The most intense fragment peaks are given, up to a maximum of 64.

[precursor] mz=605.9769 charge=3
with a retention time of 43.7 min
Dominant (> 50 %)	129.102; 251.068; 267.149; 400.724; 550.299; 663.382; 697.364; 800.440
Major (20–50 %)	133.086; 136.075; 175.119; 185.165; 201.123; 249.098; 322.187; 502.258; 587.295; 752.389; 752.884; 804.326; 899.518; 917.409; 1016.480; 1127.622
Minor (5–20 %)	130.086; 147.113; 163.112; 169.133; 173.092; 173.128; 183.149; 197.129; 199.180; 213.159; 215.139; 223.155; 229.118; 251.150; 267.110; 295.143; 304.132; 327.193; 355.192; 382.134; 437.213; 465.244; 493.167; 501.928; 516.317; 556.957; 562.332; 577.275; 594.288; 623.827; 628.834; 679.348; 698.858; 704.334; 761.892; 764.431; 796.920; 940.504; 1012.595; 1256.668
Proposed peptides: {"FFQHEDIVHLLDRF": "very high"}
Formula: C86H122N22O22; Calculated monoisotopic mass: 1814.9104 Da; Explained intensity: 60%; Backbone bonds with an ion: 12 of 13; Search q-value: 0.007; Source protein: AB hydrolase-1 domain-containing protein (pdam_00011202, A0A3M6TSH4); Position in protein: 59-72
Ions assigned: 185.17 = internal-IV-CO | 201.12 = internal-DI-CO | 213.16 = internal-IV | 223.16 = internal-HL-CO | 229.12 = internal-DI | 249.10 = internal-HE-H2O | 251.15 = internal-HL | 267.11 = internal-HE | 267.15 = a2 | 295.14 = b2 | 322.19 = y2 | 382.13 = internal-HED | 400.72 = y6²⁺ | 437.21 = y3 | 465.24 = y11³⁺ | 550.30 = y4 | 556.96 = y13³⁺ | 577.28 = b9²⁺ | 628.83 = y10²⁺ | 663.38 = y5 | 697.36 = y11²⁺ | 752.39 = y12-H2O²⁺ | 752.88 = y12-NH3²⁺ | 800.44 = y6 | 804.33 = b6 | 899.52 = y7 | 917.41 = b7 | 1012.60 = y8 | 1016.48 = b8 | 1127.62 = y9 | 1256.67 = y10

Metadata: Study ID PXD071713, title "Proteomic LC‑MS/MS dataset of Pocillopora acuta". The sample was sourced from Pocillopora acuta. The study asks which coral proteins change at the onset of metamorphosis, from swimming planula to the metamorphosis-committed settler (stage 4). Pools of larvae from distinct brooding Pocillopora acuta parent colonies were sampled at both stages to consider maternal carry-over effects. Sample conditions: material: whole larvae (pool of 10); time: planula larva. Digestion was done with trypsin. Note that the data were acquired on Q Exactive HF with HCD fragmentation.